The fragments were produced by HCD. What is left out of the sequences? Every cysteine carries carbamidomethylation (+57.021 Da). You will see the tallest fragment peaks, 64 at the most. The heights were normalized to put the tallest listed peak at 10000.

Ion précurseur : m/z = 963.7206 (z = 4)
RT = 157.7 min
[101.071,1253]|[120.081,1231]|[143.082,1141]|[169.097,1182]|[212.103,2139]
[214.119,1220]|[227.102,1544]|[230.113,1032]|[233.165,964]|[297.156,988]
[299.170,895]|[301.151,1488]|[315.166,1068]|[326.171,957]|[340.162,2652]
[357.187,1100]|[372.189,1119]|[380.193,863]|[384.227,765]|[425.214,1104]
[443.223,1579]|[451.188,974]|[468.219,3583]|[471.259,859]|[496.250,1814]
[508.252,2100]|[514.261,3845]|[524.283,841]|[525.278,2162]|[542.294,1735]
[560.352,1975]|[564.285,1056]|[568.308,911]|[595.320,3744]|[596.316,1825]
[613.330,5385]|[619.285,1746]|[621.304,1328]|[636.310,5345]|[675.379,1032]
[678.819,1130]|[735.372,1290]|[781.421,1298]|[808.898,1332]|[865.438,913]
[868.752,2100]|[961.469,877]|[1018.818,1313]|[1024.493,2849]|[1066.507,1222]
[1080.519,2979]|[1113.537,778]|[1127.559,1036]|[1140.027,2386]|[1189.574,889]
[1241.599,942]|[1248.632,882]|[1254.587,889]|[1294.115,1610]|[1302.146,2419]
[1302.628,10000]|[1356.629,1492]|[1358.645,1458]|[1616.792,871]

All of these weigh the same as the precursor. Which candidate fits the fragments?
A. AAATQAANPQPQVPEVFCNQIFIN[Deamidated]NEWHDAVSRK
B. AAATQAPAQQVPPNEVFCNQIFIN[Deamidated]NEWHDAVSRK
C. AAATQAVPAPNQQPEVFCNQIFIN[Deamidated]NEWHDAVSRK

Option C.

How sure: confident
Matched peaks: y(21)++ at 1302.628, b(7) at 613.330, internal PAPNQQ at 636.310, b(6) at 514.261, b(7)-H2O at 595.320, internal PNQQ at 468.219, y(27)+++ at 1080.519, y(25)+++ at 1024.493, internal PNQ at 340.162, y(18)++ at 1140.027, internal PN at 212.103, internal PAPNQ at 508.252, y(21)+++ at 868.752, y(5) at 560.352, b(6)-H2O at 496.250, y(21)-NH3++ at 1294.115, b(5) at 443.223, internal PE at 227.102, y(11) at 1356.629, internal ATQ at 301.151, y(13)++ at 808.898, y(10)++ at 621.304, b(9) at 781.421, imm Q at 101.071, imm F at 120.081, y(17)++ at 1066.507, b(3) at 214.119, internal PA at 169.097, b(2) at 143.082, y(11)++ at 678.819, internal AATQ at 372.189, b(5)-H2O at 425.214, b(4) at 315.166, y(9)++ at 564.285, y(9) at 1127.559, internal TQ at 230.113, y(6) at 675.379, b(4)-H2O at 297.156, internal PEV at 326.171, y(10) at 1241.599, y(14)++ at 865.438, internal QAV at 299.170, y(19)++ at 1189.574, b(13) at 1248.632, y(13) at 1616.792, internal PAPN at 380.193, y(28)+++ at 1113.537